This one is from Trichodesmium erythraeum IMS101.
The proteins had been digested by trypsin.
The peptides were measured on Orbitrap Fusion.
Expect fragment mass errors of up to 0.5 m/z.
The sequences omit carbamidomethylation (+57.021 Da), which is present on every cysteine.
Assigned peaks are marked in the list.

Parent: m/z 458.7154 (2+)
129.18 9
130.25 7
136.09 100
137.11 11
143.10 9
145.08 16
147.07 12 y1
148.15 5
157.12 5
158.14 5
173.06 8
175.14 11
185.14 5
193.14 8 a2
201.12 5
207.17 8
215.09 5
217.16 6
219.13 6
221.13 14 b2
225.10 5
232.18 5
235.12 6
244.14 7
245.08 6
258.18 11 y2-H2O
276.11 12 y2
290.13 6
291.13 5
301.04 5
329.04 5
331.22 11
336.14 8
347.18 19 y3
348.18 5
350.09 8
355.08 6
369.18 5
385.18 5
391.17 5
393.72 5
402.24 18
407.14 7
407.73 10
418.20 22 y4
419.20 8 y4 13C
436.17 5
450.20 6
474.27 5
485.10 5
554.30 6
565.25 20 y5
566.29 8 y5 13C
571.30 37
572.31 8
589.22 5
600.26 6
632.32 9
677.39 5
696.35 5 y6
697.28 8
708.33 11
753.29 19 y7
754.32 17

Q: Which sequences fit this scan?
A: YGMFAAEK - confident